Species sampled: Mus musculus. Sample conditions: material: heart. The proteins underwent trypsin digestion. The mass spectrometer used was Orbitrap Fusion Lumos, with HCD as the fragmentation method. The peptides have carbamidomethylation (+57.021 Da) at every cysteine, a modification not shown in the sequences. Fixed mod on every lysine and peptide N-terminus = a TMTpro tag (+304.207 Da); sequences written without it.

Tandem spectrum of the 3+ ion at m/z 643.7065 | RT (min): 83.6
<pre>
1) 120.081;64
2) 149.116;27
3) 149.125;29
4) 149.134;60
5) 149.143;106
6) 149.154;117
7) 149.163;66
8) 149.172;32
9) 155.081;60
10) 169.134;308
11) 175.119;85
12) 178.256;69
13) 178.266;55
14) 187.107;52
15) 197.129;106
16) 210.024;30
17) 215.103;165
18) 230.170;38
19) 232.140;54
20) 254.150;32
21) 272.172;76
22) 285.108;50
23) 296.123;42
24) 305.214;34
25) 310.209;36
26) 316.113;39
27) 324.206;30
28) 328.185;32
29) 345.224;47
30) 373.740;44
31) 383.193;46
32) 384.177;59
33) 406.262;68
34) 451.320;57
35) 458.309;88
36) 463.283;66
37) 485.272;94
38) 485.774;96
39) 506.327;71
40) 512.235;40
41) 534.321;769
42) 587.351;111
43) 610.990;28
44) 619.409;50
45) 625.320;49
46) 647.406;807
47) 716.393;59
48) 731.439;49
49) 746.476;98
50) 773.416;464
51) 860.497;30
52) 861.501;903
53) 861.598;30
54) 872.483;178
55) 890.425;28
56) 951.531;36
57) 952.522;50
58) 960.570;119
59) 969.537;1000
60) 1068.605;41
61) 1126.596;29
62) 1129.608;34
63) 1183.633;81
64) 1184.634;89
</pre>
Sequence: TGAIVDVPVGEELLGR 0.99
Calculated mass: 1928.0903 Da
Mass error: +3.8 ppm
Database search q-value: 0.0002
Taxon: Mus musculus
Residues the ladder does not order: none
Peak identities: 169.134 internal VP-CO | 175.119 y1 | 187.107 internal VD-CO | 197.129 internal VP | 215.103 internal VD | 232.140 y2 | 254.150 internal PVG | 305.214 cleaved tag | 316.113 internal GEE | 328.185 internal IVD | 345.224 y3 | 383.193 internal PVGE | 406.262 b1 | 458.309 y4 | 463.283 b2 | 485.272 y9++ | 485.774 y9++ M+1 | 506.327 a3 | 512.235 internal PVGEE | 534.321 b3 | 587.351 y5 | 619.409 a4 | 625.320 internal PVGEEL | 647.406 b4 | 716.393 y6 | 746.476 b5 | 773.416 y7 | 861.501 b6 | 872.483 y8 | 951.531 y9-H2O | 960.570 b7 | 969.537 y9 | 1068.605 y10 | 1183.633 y11 | 1184.634 y11 M+1